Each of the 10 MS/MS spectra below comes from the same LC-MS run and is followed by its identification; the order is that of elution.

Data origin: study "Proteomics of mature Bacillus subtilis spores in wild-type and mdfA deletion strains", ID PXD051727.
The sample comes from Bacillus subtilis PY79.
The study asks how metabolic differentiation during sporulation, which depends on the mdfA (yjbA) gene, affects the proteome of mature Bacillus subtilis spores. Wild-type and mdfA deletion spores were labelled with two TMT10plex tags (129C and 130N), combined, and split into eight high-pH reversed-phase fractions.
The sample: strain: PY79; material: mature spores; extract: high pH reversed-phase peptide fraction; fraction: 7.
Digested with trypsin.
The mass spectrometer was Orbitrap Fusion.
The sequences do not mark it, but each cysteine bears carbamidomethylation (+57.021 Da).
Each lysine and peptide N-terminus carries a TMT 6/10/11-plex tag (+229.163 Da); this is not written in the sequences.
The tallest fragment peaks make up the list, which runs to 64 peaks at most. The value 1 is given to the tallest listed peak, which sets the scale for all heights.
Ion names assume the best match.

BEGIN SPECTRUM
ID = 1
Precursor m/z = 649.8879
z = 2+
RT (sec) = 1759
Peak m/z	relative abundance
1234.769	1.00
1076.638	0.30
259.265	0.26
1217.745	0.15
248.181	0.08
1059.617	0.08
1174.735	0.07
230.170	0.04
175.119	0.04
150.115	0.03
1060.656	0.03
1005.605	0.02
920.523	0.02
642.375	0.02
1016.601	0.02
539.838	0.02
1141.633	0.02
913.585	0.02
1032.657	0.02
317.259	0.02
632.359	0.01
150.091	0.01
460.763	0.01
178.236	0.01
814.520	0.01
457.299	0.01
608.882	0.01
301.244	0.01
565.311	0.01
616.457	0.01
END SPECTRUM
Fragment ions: 175.119 -> y1 +R, 565.311 -> y5, 814.520 -> b4-CH4SO, 913.585 -> b5-CH4SO, 1060.656 -> b6-CH4SO, 230.170 -> cleaved tag
Assignment: M(ox)KGSVFR
Match probability: 0.90
Other possibilities: -
Molecular formula: C52[13C]8H101N13[15N]2O14S; Precursor error: +2.3 ppm; Matched intensity: 6%; Backbone bonds with an ion: 2 of 6; Order not shown by the fragments: M1-K2, G3-F6

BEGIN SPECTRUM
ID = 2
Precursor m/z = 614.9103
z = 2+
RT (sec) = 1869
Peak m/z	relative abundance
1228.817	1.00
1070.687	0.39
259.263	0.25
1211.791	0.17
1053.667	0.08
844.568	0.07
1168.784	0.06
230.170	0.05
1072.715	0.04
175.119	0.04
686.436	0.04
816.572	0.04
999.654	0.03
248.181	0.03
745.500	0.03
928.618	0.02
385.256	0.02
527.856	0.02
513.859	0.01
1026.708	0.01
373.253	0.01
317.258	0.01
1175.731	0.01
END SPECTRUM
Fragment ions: 175.119 -> y1 +R, 385.256 -> y3 +PL, 928.618 -> y6 +SKV, 745.500 -> b3 +ASK, 844.568 -> b4 +V, 527.856 -> b6^2+ +PL, 816.572 -> a4, 1228.817 -> precursor, 230.170 -> cleaved tag
Assignment: ASKVPLR
Match probability: 0.90
Other possibilities: -
Molecular formula: C50[13C]8H103N13[15N]2O13; Precursor error: -0.7 ppm; Matched intensity: 53%; Backbone bonds with an ion: 4 of 6; Order not shown by the fragments: S2-K3, P5-L6

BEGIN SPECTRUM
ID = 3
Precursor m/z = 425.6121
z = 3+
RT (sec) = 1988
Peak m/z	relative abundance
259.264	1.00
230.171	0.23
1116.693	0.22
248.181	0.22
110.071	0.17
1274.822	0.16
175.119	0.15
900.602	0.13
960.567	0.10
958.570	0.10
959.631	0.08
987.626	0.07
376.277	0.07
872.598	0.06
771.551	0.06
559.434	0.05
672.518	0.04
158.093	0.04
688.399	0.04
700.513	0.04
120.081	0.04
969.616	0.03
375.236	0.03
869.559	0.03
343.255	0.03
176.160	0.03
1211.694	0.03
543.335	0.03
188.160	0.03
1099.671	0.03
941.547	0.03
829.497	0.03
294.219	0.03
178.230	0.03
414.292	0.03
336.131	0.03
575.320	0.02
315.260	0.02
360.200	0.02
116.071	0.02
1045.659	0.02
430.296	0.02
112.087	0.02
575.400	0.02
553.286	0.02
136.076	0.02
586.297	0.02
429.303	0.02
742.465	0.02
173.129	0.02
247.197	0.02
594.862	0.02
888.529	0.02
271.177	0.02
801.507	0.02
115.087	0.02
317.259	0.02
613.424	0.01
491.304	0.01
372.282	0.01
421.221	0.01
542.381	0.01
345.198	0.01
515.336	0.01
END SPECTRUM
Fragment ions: 175.119 -> y1 +R, 375.236 -> y3 +SI, 575.320 -> y5 +AE, 688.399 -> y6 +I, 294.219 -> b1^2+ +K, 700.513 -> b2 +I, 771.551 -> b3 +A, 900.602 -> b4 +E, 987.626 -> b5 +S, 158.093 -> y1-NH3, 271.177 -> y2-NH3, 969.616 -> b5-H2O, 559.434 -> a1, 672.518 -> a2, 872.598 -> a4, 959.631 -> a5, 1274.822 -> precursor, 112.087 -> imm R-NH3, 230.171 -> cleaved tag
Assignment: KIAESIR
Match probability: 0.99
Other possibilities: -
Molecular formula: C51[13C]8H105N13[15N]2O15; Precursor error: +1.6 ppm; Matched intensity: 33%; Backbone bonds with an ion: 6 of 6; Order not shown by the fragments: none

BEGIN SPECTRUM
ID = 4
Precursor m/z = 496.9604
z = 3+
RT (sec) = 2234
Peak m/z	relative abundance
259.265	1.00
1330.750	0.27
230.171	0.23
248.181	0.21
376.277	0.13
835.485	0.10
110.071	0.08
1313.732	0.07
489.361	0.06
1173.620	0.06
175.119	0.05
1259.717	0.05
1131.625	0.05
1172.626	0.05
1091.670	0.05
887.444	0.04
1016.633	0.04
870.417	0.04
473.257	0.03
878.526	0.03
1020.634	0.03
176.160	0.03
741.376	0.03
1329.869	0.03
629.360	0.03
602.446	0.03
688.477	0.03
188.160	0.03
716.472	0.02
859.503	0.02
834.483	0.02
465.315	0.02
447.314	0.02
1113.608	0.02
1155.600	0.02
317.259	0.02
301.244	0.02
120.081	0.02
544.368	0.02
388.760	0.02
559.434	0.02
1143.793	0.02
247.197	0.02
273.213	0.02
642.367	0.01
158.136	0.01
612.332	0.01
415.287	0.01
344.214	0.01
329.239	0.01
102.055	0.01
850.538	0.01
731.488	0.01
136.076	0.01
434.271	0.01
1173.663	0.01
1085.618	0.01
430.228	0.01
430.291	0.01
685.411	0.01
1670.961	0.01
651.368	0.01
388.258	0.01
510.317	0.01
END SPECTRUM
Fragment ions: 376.277 -> y1 +K, 489.361 -> y2 +L, 602.446 -> y3 +L, 731.488 -> y4 +E, 1016.633 -> y6 +RE, 473.257 -> b3 +GAD, 629.360 -> b4 +R, 887.444 -> b6 +EE, 1113.608 -> b8 +LL, 612.332 -> b4-NH3, 741.376 -> b5-NH3, 870.417 -> b6-NH3, 1085.618 -> a8, 102.055 -> imm E, 230.171 -> cleaved tag
Assignment: GADREELLK
Match probability: 0.90
Other possibilities: -
Molecular formula: C59[13C]8H115N15[15N]2O20; Precursor error: -8.0 ppm; Matched intensity: 21%; Backbone bonds with an ion: 6 of 8; Order not shown by the fragments: G1-D3

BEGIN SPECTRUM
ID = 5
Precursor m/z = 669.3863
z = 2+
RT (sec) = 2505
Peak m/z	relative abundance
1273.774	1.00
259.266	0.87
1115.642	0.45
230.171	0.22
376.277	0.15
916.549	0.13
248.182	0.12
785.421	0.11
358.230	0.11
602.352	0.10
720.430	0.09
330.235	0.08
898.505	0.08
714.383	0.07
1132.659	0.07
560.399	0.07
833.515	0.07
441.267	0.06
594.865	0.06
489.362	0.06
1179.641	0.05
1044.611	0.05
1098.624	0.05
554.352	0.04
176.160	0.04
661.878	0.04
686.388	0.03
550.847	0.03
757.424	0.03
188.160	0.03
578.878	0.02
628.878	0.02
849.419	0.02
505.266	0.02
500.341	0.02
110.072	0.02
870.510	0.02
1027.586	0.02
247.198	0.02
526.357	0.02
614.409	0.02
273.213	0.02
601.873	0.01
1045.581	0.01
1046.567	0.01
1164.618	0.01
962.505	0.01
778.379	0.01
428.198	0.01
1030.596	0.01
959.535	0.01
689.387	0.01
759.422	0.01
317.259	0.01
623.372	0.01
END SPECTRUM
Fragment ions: 376.277 -> y1 +K, 489.362 -> y2 +I, 560.399 -> y3 +A, 720.430 -> y4 +C, 833.515 -> y5 +L, 358.230 -> b1 +Q, 505.266 -> b2 +M(ox), 778.379 -> b4 +LC, 849.419 -> b5 +A, 962.505 -> b6 +I, 916.549 -> y6-CH4SO, 441.267 -> b2-CH4SO, 554.352 -> b3-CH4SO, 714.383 -> b4-CH4SO, 785.421 -> b5-CH4SO, 898.505 -> b6-CH4SO, 330.235 -> a1, 230.171 -> cleaved tag
Assignment: QM(ox)LCAIK
Match probability: 0.90
Other possibilities: -
Molecular formula: C52[13C]8H106N12[15N]2O15S2; Precursor error: -2.4 ppm; Matched intensity: 30%; Backbone bonds with an ion: 6 of 6; Order not shown by the fragments: none

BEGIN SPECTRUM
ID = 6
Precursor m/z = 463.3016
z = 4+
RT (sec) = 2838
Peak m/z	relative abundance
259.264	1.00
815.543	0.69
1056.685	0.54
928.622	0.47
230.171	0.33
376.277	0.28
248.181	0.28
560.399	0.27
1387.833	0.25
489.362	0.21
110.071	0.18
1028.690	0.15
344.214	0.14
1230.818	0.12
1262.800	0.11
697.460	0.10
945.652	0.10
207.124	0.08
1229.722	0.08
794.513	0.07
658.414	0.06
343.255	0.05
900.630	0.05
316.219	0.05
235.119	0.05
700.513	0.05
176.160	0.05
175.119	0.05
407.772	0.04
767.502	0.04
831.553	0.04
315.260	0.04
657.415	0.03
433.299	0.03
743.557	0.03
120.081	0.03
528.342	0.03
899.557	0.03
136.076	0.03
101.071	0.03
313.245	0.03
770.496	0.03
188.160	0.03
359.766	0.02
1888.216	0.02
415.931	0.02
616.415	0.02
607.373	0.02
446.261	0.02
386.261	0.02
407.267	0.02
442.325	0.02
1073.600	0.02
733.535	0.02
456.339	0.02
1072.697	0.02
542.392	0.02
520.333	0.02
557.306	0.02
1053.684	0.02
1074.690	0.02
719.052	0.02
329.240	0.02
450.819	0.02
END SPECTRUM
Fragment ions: 376.277 -> y1 +K, 489.362 -> y2 +I, 560.399 -> y3 +A, 697.460 -> y4 +H, 794.513 -> y5 +P, 343.255 -> b1 +L, 700.513 -> b2 +K, 815.543 -> b3 +D, 928.622 -> b4 +I, 1056.685 -> b5 +Q, 542.392 -> y3-H2O, 520.333 -> b5-NH3^2+, 315.260 -> a1, 900.630 -> a4, 1028.690 -> a5, 207.124 -> internal-PH-CO, 235.119 -> internal-PH, 101.071 -> imm Q, 110.071 -> imm H, 230.171 -> cleaved tag
Assignment: LKDIQPHAIK
Match probability: 0.99
Other possibilities: -
Molecular formula: C77[13C]12H151N18[15N]3O20; Precursor error: +0.8 ppm; Matched intensity: 54%; Backbone bonds with an ion: 9 of 9; Order not shown by the fragments: none

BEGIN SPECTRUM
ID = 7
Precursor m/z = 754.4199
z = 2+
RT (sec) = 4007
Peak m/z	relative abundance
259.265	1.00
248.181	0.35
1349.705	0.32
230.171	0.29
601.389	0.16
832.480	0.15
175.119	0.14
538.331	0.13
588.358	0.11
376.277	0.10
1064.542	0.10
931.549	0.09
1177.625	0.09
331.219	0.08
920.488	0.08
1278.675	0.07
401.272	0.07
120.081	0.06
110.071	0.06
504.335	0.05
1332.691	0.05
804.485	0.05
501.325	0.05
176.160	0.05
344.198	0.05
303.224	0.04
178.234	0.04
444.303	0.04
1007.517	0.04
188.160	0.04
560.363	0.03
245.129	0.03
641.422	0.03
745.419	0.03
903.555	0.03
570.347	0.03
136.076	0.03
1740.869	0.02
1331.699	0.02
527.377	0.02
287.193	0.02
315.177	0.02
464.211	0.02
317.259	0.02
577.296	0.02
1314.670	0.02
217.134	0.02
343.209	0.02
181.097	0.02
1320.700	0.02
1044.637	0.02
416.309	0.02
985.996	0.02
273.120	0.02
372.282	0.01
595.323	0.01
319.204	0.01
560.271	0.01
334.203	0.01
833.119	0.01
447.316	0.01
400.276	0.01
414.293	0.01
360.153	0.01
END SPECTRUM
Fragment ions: 175.119 -> y1 +R, 464.211 -> y4 +SSD, 577.296 -> y5 +L, 920.488 -> y8 +PFV, 1007.517 -> y9 +S, 1064.542 -> y10 +G, 1177.625 -> y11 +L, 331.219 -> b1 +T, 444.303 -> b2 +L, 501.325 -> b3 +G, 588.358 -> b4 +S, 832.480 -> b6 +PF, 931.549 -> b7 +V, 1044.637 -> b8 +L, 273.120 -> y2-NH3, 360.153 -> y3-NH3, 560.271 -> y5-NH3, 570.347 -> b4-H2O, 303.224 -> a1, 416.309 -> a2, 560.363 -> a4, 804.485 -> a6, 903.555 -> a7, 745.419 -> precursor-H2O^2+, 344.198 -> internal-PFV, 120.081 -> imm F, 230.171 -> cleaved tag
Assignment: TLGSPFVLSSDR
Match probability: 0.99
Other possibilities: -
Molecular formula: C64[13C]4H111N16[15N]O21; Precursor error: +0.5 ppm; Matched intensity: 37%; Backbone bonds with an ion: 8 of 11; Order not shown by the fragments: P5-F6, S9-D11

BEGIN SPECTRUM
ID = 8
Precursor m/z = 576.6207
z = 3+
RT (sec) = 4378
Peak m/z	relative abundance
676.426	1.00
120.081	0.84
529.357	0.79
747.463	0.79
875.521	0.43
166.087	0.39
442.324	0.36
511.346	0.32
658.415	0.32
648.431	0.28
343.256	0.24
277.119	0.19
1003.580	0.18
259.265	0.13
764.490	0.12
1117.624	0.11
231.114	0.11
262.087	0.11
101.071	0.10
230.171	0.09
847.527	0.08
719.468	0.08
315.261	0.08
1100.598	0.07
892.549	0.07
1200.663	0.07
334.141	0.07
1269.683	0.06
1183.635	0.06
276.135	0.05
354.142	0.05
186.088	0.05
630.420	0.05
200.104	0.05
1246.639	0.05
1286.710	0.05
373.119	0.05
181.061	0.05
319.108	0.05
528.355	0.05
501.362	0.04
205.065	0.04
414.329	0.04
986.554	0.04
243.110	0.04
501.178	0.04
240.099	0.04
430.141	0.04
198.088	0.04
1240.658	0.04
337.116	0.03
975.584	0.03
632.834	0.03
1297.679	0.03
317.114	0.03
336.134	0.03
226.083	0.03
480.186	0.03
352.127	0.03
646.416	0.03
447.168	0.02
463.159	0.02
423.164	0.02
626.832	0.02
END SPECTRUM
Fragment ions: 166.087 -> y1 +F, 343.256 -> b1 +L, 442.324 -> b2 +V, 529.357 -> b3 +S, 676.426 -> b4 +F, 747.463 -> b5 +A, 276.135 -> y2-H2O, 277.119 -> y2-NH3, 334.141 -> y3-NH3, 511.346 -> b3-H2O, 658.415 -> b4-H2O, 986.554 -> b7-H2O, 1246.639 -> b9-NH3, 315.261 -> a1, 414.329 -> a2, 501.362 -> a3, 648.431 -> a4, 719.468 -> a5, 186.088 -> internal-GQ, 243.110 -> internal-GGQ, 101.071 -> imm Q, 120.081 -> imm F, 230.171 -> cleaved tag
Assignment: LVSFAEQQMGGGQF
Match probability: 0.85
Other possibilities: -
Molecular formula: C74[13C]4H119N18[15N]O23S; Precursor error: -8.6 ppm; Matched intensity: 70%; Backbone bonds with an ion: 6 of 13; Order not shown by the fragments: E6-Q13

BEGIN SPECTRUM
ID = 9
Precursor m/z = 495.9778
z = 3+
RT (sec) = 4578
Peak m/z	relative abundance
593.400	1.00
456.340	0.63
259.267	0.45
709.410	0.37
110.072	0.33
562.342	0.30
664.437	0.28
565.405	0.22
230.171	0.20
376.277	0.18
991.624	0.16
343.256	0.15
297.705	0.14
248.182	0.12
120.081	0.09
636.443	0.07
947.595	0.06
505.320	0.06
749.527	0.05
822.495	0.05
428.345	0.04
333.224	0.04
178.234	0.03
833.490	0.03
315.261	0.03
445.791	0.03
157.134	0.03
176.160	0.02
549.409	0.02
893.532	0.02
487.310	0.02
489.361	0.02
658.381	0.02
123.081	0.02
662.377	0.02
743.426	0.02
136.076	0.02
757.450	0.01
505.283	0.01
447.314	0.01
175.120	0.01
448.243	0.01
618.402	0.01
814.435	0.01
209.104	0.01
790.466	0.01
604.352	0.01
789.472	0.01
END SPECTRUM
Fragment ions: 376.277 -> y1 +K, 505.320 -> y2 +E, 562.342 -> y3 +G, 709.410 -> y4 +F, 822.495 -> y5 +I, 893.532 -> y6 +A, 343.256 -> b1 +L, 456.340 -> b2 +L, 593.400 -> b3 +H, 664.437 -> b4 +A, 487.310 -> y2-H2O, 315.261 -> a1, 428.345 -> a2, 565.405 -> a3, 636.443 -> a4, 209.104 -> internal-HA, 110.072 -> imm H, 120.081 -> imm F, 230.171 -> cleaved tag
Assignment: LLHAIFGEK
Match probability: 0.99
Other possibilities: -
Molecular formula: C65[13C]8H118N14[15N]2O16; Precursor error: -0.3 ppm; Matched intensity: 74%; Backbone bonds with an ion: 8 of 8; Order not shown by the fragments: none

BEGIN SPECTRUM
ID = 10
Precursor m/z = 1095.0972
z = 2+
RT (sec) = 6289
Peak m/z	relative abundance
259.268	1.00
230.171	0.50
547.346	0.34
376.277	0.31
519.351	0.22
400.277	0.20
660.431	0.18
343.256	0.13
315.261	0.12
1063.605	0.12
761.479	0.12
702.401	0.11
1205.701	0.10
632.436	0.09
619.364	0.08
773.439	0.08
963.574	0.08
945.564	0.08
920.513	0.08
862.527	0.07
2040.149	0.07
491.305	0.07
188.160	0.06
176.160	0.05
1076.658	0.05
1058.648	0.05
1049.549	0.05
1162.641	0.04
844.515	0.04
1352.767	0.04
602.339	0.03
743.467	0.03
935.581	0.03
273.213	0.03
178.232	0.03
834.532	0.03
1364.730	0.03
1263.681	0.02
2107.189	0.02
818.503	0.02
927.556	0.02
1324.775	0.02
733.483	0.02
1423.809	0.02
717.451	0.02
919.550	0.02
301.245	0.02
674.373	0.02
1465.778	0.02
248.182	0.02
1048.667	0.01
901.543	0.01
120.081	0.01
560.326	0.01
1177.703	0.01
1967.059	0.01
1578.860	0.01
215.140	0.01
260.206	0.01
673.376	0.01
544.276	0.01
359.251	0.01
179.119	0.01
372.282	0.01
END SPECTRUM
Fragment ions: 376.277 -> y1 +K, 491.305 -> y2 +D, 619.364 -> y3 +Q, 343.256 -> b1 +L, 400.277 -> b2 +G, 547.346 -> b3 +F, 660.431 -> b4 +I, 761.479 -> b5 +T, 862.527 -> b6 +T, 963.574 -> b7 +T, 1076.658 -> b8 +L, 1205.701 -> b9 +E, 1352.767 -> b10 +F, 1423.809 -> b11 +A, 359.251 -> y1-NH3, 602.339 -> y3-NH3, 702.401 -> y4-CH4SO, 773.439 -> y5-CH4SO, 920.513 -> y6-CH4SO, 1049.549 -> y7-CH4SO, 1162.641 -> y8-CH4SO, 1263.681 -> y9-CH4SO, 1364.730 -> y10-CH4SO, 1465.778 -> y11-CH4SO, 1578.860 -> y12-CH4SO, 743.467 -> b5-H2O, 844.515 -> b6-H2O, 945.564 -> b7-H2O, 1058.648 -> b8-H2O, 315.261 -> a1, 372.282 -> a2, 519.351 -> a3, 632.436 -> a4, 733.483 -> a5, 834.532 -> a6, 935.581 -> a7, 1048.667 -> a8, 1177.703 -> a9, 1324.775 -> a10, 215.140 -> internal-IT, 120.081 -> imm F, 230.171 -> cleaved tag
Assignment: LGFITTTLEFAM(ox)QDK
Match probability: 0.99
Other possibilities: -
Molecular formula: C94[13C]8H163N19[15N]2O29S; Precursor error: -2.6 ppm; Matched intensity: 69%; Backbone bonds with an ion: 14 of 14; Order not shown by the fragments: none